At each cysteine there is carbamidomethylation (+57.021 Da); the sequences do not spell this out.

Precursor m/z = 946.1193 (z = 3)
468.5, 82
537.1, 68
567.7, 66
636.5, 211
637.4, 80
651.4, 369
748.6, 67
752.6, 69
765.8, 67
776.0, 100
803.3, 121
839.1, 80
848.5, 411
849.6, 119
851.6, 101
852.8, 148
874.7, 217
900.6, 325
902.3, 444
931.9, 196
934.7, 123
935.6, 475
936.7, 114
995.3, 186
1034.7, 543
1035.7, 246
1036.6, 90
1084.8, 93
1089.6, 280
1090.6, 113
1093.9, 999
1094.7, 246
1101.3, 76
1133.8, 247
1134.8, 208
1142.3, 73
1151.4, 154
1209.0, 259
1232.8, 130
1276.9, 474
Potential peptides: {"HFK(+8.01)DDPNINPEECVVVSPDHGGVTR(+10.01)": "high, 99%"}
PTMs: a heavy SILAC label on K3 and a heavy SILAC label on R25
Elemental formula: C108[13C]12H184N30[15N]6O41S
Intensity explained: 90%
Bond coverage: 14 of 24
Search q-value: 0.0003
Neutral mass: 2835.336 Da
Order not fixed by the main ion series: N7-I8, P10-C13, P18-D19, H20-R25
Peaks accounted for: 468.5: y9(2+); 567.7: y11(2+); 636.5: y6; 637.4: y6+i; 651.4: b5; 748.6: b6; 752.6: y14-H2O(2+); 803.3: b13(2+); 848.5: y8; 849.6: y8+i; 852.8: b14(2+); 874.7: y16(2+); 900.6: y24(3+); 902.3: b15(2+); 931.9: y17(2+); 935.6: y9; 936.7: y9+i; 995.3: b17(2+); 1034.7: y10; 1035.7: y10+i; 1084.8: y20-H2O(2+); 1089.6: b9; 1090.6: b9+i; 1093.9: y20(2+); 1101.3: b19(2+); 1133.8: y11; 1134.8: y11+i; 1142.3: y21-H2O(2+); 1151.4: y21(2+); 1209.0: y22(2+); 1232.8: y12; 1276.9: y23(2+)

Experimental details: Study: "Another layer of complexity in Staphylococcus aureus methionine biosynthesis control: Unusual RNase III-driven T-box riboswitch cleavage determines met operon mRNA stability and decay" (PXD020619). Sample: Staphylococcus aureus subsp. aureus str. Newman. Recorded for this sample: strain: Newman; material: cells; medium: chemically defined medium without methionine; treatment: methionine addition after methionine deprivation; dose: 10 mM methionine. Proteins were digested with trypsin. Expect fragment mass errors of up to 0.5 m/z.